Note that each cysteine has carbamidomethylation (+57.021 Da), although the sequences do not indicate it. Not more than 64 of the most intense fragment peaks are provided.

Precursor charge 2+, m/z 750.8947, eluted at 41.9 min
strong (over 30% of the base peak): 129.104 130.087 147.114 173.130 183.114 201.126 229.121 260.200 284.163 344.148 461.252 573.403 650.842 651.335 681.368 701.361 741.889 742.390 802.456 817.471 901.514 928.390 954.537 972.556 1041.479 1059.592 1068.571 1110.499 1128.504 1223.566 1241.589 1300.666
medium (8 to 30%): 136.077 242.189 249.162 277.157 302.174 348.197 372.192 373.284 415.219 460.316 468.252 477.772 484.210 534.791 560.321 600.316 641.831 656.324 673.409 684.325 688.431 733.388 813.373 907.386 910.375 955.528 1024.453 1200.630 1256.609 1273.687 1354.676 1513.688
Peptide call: VTTMNHEDLSLLK, probability 99%
PTMs: none
Molecular formula: C64H109N17O22S
Error: +6.3 ppm
Explained intensity: 68%
Order not shown by the fragments: none
Ion assignments:
y1: 147.114
y2: 260.200
y3: 373.284
y4: 460.316
y5: 573.403
y6: 688.431
y7: 817.471
y8: 954.537
y8^2+: 477.772
y9: 1068.571
y9^2+: 534.791
y10^2+: 600.316
y11: 1300.666
y11^2+: 650.842
y12^2+: 701.361
b2: 201.126
b3: 302.174
b6: 684.325
b7: 813.373
b8: 928.390
b9: 1041.479
b10: 1128.504
b11: 1241.589
b12: 1354.676
y1-H2O: 129.104
y1-NH3: 130.087
y2-H2O: 242.189
y11-H2O^2+: 641.831
b2-H2O: 183.114
b3-H2O: 284.163
b8-H2O: 910.375
b9-NH3: 1024.453
b10-H2O: 1110.499
b11-H2O: 1223.566
a2: 173.130
a6: 656.324
parent-H2O^2+: 741.889
parent-NH3^2+: 742.390
int DL: 229.121

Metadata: This one is from Homo sapiens. Fragmentation by HCD.